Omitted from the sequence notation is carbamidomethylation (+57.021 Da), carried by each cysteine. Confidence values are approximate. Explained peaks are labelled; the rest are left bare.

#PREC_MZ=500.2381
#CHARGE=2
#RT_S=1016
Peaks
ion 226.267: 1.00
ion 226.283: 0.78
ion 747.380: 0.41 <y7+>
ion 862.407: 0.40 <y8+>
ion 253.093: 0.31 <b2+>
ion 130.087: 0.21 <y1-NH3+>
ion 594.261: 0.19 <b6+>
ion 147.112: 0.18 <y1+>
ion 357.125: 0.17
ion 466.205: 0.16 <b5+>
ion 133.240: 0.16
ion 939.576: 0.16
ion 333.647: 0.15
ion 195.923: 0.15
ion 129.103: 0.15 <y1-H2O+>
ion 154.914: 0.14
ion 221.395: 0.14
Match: HDAAAQCVK, secure
Molecular formula: C40H66N14O14S; Calculated monoisotopic mass: 998.4604 Da; Cleavages seen: 5 of 8; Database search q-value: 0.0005; Protein: 60S ribosomal export protein NMD3 (CHLRE_15g640250v5, A0A2K3CWM0); Location: 182-190; Residues whose order the peaks leave open: C7-V8

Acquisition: The study's record names Synechocystis sp. PCC 6803 and Chlamydomonas reinhardtii. The study identifies interaction partners of the chloroplast protein VIA1 and the thylakoid remodelling factor VIPP1, using FLAG and anti-VIPP1 co-immunoprecipitation with mass spectrometry in Chlamydomonas reinhardtii under standard and high light, in wild type and via1 backgrounds, with bead-only or untagged controls. A FLAG IP of a tagged VIA1 ortholog in Synechocystis sp. PCC 6803 tests conservation. The sample: extract: co-immunoprecipitation eluate, in-gel trypsin digest. Proteolytic enzyme: trypsin. Fragmented by HCD.